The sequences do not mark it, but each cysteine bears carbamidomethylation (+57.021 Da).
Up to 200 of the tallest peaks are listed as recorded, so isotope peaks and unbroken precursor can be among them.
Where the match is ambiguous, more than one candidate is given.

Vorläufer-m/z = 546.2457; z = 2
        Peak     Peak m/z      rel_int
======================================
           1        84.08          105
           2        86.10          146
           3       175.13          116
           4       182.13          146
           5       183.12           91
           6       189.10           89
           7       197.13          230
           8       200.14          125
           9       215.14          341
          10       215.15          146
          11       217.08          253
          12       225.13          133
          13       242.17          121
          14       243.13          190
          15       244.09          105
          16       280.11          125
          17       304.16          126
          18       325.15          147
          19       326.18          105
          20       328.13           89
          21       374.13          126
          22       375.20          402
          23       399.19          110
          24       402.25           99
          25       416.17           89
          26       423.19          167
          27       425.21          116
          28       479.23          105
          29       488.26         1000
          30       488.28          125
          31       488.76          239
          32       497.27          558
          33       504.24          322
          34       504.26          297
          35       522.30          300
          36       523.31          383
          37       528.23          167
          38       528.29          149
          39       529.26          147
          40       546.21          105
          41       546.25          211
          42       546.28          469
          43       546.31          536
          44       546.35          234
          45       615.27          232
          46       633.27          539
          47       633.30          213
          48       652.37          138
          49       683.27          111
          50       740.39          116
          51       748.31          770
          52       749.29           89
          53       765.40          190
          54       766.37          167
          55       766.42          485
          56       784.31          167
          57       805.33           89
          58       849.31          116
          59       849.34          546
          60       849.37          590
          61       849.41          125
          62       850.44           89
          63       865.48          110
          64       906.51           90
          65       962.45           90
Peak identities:
- y2, 304.16
- y3, 375.20
- y4, 504.24
- y5, 633.27
- y6, 748.31
- y7, 849.37
- y8, 962.45
- b2, 243.13
- y5-H2O, 615.27
- y7-H2O 2+, 416.17
- a2, 215.14
- imm L/I, 86.10
Peptide: ELTDEEAER, probability 99%
Chemical formula: C43H70N12O21 | Precursor error: -0.9 ppm | Matched intensity: 27% | Bond coverage: 7 of 8 | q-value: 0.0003 | Precursor neutral mass: 1090.477 Da | Stretches of unproven order: E8-R9

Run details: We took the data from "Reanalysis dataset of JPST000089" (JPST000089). Species: Homo sapiens. Proteolytic enzyme: trypsin. The measurements were made on TripleTOF 5600.